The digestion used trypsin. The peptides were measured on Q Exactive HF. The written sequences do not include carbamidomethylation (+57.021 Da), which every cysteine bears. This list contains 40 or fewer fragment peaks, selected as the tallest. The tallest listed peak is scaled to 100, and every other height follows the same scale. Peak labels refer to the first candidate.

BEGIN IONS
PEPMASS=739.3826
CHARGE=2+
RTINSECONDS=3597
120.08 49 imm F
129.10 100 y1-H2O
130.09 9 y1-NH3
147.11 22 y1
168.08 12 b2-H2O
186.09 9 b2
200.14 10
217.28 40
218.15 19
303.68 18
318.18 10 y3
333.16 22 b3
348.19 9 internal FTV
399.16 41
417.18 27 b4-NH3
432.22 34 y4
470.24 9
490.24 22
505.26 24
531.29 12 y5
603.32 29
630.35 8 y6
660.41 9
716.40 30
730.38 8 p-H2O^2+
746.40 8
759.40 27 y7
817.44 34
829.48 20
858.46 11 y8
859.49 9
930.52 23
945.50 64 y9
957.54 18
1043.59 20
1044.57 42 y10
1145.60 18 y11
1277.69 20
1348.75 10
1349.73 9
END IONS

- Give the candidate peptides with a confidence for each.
  QGFTVSVEVVNGNK
Assignment confidence: 0.99

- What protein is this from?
  Efflux RND transporter periplasmic adaptor subunit (IGS65_003825, A0AAX1K4G5), residues 340 to 353.